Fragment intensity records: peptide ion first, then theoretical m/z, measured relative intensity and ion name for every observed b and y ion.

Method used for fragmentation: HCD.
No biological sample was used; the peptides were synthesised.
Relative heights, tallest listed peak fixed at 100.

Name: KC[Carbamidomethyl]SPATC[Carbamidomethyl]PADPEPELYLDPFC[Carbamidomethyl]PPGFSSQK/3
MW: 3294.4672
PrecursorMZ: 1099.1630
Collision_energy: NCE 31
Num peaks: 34
147.113 3 y1
275.171 2 y2
289.133 2 b2
362.203 4 y3
375.693 1 y7++
376.165 3 b3
424.219 3 y8++
449.235 9 y4
504.234 4 y9++
544.255 3 b5
596.304 3 y5
626.295 7 y11++
645.302 5 b6
653.325 7 y6
657.776 2 b12++
750.378 15 y7
770.824 2 b14++
805.333 14 b7
827.366 3 b15++
847.431 100 y8
908.898 1 b16++
973.423 6 b9
1007.461 16 y9
1071.479 2 b19++
1088.450 31 b10
1104.520 1 y19++
1154.530 4 y10
1251.583 37 y11
1314.545 19 b12
1366.610 9 y12
1479.694 5 y13
1540.641 2 b14
1642.757 2 y14
1653.725 2 b15

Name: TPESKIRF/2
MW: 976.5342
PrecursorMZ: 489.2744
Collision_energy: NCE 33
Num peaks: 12
199.108 22 b2
322.187 5 y2
325.703 2 y5++
328.150 4 b3
390.224 6 y6++
406.735 7 b7++
435.271 12 y3
438.751 100 y7++
563.366 14 y4
650.398 62 y5
779.441 59 y6
876.494 15 y7

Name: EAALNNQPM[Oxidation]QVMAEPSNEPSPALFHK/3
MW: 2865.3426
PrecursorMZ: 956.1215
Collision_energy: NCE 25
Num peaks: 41
147.113 2 y1
201.087 9 b2
272.124 29 b3
284.172 5 y2
385.208 10 b4
431.240 5 y3
448.753 8 y8++
499.251 7 b5
544.324 2 y4
570.296 1 y10++
613.294 5 b6
613.812 2 y11++
662.338 71 y12++
712.414 7 y6
726.859 7 y13++
741.353 16 b7
762.378 8 y14++
799.446 2 y7
827.898 12 y15++
877.433 3 y16++
896.499 36 y8
941.462 5 y17++
1014.979 3 y18++
1025.542 3 y9
1063.506 100 y19++
1113.499 2 b10
1127.535 11 y20++
1139.584 3 y10
1184.557 24 y21++
1212.568 5 b11
1226.616 2 y11
1241.578 34 y22++
1298.120 7 y23++
1323.669 41 y12
1333.639 3 y24++
1343.608 3 b12
1414.645 2 b13
1452.712 4 y13
1523.749 4 y14
1543.688 6 b14
1654.789 3 y15

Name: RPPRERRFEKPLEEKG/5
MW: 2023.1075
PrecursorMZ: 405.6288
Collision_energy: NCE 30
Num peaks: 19
204.134 38 y2
254.161 18 b2
316.858 6 b7+++
318.682 17 b5++
333.177 19 y3
336.682 14 y6++
396.733 6 b6++
400.729 5 y7++
408.895 31 b9+++
411.559 7 y10+++
451.593 100 b10+++
462.219 35 y4
463.593 6 y11+++
483.944 8 b11+++
521.639 11 b12+++
564.653 20 b13+++
575.304 19 y5
607.667 14 b14+++
623.343 7 y15+++

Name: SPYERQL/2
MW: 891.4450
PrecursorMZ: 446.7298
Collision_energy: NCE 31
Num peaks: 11
132.102 4 y1
185.092 14 b2
354.687 1 y5++
381.182 2 b6++
403.214 42 y6++
416.262 13 y3
545.304 41 y4
633.299 1 b5
708.367 100 y5
761.358 1 b6
805.420 12 y6

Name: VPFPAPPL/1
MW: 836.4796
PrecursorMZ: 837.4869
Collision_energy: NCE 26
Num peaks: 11
197.128 3 b2
229.155 3 y2
326.207 100 y3
344.197 5 b3
397.245 2 y4
441.250 5 b4
494.297 31 y5
512.287 42 b5
609.340 6 b6
641.366 13 y6
738.419 8 y7

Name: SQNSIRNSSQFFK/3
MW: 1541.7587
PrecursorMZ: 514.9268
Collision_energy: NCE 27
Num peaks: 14
147.113 4 y1
216.098 19 b2
294.181 4 y2
330.141 1 b3
441.250 2 y3
507.262 5 y8++
563.804 6 y9++
569.308 1 y4
607.320 17 y10++
656.340 8 y5
664.341 100 y11++
728.371 4 y12++
857.415 1 y7
887.433 2 b8

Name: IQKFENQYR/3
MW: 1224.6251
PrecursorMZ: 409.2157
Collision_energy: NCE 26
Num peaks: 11
175.119 21 y1
242.150 13 b2
338.182 41 y2
428.701 5 y6++
466.241 33 y3
492.749 100 y7++
556.778 41 y8++
580.284 44 y4
646.356 8 b5
709.326 44 y5
856.395 100 y6

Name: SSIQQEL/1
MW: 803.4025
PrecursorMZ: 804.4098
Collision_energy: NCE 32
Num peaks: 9
132.102 96 y1
175.071 28 b2
261.145 24 y2
288.155 60 b3
389.203 66 y3
416.214 100 b4
517.262 20 y4
544.273 68 b5
673.315 50 b6

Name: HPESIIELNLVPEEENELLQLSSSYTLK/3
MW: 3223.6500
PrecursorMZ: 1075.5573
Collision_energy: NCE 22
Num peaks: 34
147.113 8 y1
260.197 4 y2
361.245 13 y3
403.706 1 b7++
460.248 9 b8++
517.269 32 b9++
524.308 10 y4
573.811 53 b10++
611.340 6 y5
623.346 27 b11++
677.362 4 b6
698.372 21 y6
785.404 33 y7
806.404 7 b7
898.488 20 y8
919.488 9 b8
986.979 10 b17++
990.494 84 y17++
1026.547 25 y9
1033.531 22 b9
1040.028 5 y18++
1043.521 10 b18++
1100.063 10 b19++
1139.631 18 y10
1146.615 24 b10
1220.634 19 b21++
1245.684 100 b11
1252.715 8 y11
1264.150 10 b22++
1432.714 3 b25++
1471.779 1 b13
1495.800 3 y13
1624.843 2 y14
1979.981 27 y17

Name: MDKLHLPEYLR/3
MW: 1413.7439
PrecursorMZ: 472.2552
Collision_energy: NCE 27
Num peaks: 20
175.119 4 y1
247.075 7 b2
288.203 2 y2
313.160 8 b5++
339.184 79 y5++
369.702 14 b6++
395.727 5 y6++
451.266 14 y3
464.256 7 y7++
488.254 3 b4
520.798 5 y8++
580.309 15 y4
584.846 15 y9++
625.313 27 b5
642.359 41 y10++
677.362 100 y5
738.397 13 b6
790.446 9 y6
927.505 5 y7
1040.589 1 y8